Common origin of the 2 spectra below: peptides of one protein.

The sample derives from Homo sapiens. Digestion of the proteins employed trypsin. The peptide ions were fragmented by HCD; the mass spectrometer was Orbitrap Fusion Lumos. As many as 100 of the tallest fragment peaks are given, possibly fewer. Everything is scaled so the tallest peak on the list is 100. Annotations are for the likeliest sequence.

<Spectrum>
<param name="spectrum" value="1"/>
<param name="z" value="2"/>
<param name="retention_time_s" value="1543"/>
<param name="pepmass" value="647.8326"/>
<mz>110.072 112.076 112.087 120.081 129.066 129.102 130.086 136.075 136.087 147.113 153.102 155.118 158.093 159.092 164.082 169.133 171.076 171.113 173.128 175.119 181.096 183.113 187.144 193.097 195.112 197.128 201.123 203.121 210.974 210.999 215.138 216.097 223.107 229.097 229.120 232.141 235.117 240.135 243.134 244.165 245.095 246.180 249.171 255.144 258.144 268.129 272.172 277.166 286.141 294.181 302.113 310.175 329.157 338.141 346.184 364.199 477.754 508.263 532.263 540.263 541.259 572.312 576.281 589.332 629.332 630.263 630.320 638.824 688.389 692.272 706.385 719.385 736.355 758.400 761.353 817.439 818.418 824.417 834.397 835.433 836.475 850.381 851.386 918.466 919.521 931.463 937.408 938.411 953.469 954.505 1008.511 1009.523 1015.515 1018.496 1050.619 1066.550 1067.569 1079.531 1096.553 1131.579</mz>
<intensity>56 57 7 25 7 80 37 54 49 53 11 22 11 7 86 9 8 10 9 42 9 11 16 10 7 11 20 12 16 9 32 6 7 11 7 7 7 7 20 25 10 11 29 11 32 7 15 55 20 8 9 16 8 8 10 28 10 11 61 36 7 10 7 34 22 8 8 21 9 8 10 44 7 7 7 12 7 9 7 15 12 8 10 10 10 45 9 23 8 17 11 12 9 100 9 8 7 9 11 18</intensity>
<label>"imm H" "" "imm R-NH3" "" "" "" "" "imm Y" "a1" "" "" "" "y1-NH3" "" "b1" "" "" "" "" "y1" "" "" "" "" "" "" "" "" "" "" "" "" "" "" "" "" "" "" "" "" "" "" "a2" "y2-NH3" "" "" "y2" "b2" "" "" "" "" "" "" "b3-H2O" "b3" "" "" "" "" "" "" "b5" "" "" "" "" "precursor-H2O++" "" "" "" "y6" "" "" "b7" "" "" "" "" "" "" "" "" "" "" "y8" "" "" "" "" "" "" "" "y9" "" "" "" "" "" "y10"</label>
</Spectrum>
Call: (+26.02)-HLSPDGQYVPR [probable]

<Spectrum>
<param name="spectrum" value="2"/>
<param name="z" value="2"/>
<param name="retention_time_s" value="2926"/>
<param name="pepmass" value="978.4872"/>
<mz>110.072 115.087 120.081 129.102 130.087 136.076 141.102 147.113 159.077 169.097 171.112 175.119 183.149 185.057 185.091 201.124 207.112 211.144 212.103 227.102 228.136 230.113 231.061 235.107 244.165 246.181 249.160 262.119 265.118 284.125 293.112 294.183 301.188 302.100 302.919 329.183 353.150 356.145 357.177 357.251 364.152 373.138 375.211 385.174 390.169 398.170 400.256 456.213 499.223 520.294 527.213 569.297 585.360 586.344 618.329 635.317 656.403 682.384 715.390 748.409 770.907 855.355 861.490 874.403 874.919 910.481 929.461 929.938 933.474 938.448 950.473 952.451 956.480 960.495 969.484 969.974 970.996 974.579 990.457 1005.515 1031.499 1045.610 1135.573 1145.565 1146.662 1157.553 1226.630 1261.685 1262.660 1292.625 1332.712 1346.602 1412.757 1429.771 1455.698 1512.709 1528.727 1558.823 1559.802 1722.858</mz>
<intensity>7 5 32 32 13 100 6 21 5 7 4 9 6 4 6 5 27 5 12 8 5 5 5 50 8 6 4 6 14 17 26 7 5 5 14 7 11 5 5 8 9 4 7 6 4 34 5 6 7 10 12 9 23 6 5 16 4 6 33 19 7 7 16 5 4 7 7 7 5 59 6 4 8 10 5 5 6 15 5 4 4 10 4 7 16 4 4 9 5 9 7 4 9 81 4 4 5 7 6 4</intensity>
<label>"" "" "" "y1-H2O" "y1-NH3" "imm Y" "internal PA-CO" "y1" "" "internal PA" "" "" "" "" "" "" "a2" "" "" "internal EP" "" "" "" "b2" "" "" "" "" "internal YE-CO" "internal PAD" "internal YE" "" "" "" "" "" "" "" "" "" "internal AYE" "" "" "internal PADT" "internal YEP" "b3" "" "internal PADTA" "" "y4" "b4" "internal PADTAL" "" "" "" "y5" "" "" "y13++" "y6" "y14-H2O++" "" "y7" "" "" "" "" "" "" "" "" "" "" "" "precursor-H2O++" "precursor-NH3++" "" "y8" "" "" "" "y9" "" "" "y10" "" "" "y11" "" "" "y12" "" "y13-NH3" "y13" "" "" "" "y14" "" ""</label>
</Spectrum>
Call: YAYEPADTALLLDNMKK [confident]

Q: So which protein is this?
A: Anterior gradient protein 2 homolog (AGR2, O95994).

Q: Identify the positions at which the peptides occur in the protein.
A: HLSPDGQYVPR (117-127), YAYEPADTALLLDNMKK (150-166).

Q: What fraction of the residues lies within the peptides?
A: The peptides include 28 of the 175 residues of the protein (16%).